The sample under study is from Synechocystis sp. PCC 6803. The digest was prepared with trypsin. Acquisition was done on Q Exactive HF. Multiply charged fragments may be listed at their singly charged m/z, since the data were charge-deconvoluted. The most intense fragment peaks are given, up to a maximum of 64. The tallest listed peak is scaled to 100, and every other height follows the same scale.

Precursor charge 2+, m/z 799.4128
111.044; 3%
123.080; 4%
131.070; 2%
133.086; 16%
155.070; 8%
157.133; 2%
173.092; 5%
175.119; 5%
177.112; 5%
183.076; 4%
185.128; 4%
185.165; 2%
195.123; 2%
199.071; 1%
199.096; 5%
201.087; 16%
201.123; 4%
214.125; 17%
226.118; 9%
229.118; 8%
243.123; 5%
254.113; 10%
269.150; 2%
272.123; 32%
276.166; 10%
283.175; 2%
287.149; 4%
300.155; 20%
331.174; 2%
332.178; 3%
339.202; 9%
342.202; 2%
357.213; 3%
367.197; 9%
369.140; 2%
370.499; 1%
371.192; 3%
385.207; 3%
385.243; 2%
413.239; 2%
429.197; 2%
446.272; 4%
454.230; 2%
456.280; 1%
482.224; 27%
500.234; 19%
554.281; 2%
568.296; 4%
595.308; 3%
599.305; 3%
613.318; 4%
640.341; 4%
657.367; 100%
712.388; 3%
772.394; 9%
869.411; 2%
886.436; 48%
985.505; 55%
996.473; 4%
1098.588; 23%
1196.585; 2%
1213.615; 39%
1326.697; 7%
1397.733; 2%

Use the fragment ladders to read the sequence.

Neutral mass 1596.811 Da (precursor m/z 799.4128, 2+).

Reading from the C-terminal end, the y series starts at water plus a proton (19.018):
y1 175.119: +156.101 = R
y2 276.166: +101.047 = T
y4 446.272: +170.106 = a gap that could be A + V, or G + L/I
y6 657.367: +211.095 = a gap that could be N + P
y7 772.394: +115.027 = D
y8 886.436: +114.042 = N
y9 985.505: +99.069 = V
y10 1098.588: +113.083 = L/I
y11 1213.615: +115.027 = D
y12 1326.697: +113.082 = L/I
y13 1397.733: +71.036 = A
Remaining mass between the last y ion and MH+: 200.09 = a gap that could be A + E

The b ladder begins at 1.007 (a proton) and is read from the N-terminus:
b2 201.087: +200.080 = a gap that could be A + E, or C + P
b3 272.123: +71.036 = A
b4 385.207: +113.084 = L/I
b5 500.234: +115.027 = D
b6 613.318: +113.084 = L/I
b7 712.388: +99.070 = V

The steps fix <gap 200.080>ALDLVND<gap 211.095><gap 170.106>TR, where a mass stands for residues that they leave open. I and L are not distinguished.

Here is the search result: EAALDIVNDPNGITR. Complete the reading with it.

200.080 = EA (calculated 200.080)
211.095 = PN (calculated 211.096)
170.106 = GI (calculated 170.106)
Total: 1596.811 Da calculated, 1596.811 Da from the precursor.

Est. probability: 99%
Fragment annotation: internal AL-CO 157.133 | a2 173.092 | y1 175.119 | b2-H2O 183.076 | internal AL 185.128 | b2 201.087 | internal LD-CO 201.123 | internal LD 229.118 | b3-H2O 254.113 | b3 272.123 | y2 276.166 | internal ALD 300.155 | internal LDI 342.202 | a4 357.213 | b4-H2O 367.197 | internal AALD 371.192 | b4 385.207 | internal ALDI 413.239 | y4 446.272 | b5-H2O 482.224 | b5 500.234 | b6-H2O 595.308 | b6 613.318 | y6-NH3 640.341 | y6 657.367 | b7 712.388 | y7 772.394 | y8-NH3 869.411 | y8 886.436 | y9 985.505 | y10 1098.588 | y11-NH3 1196.585 | y11 1213.615 | y12 1326.697 | y13 1397.733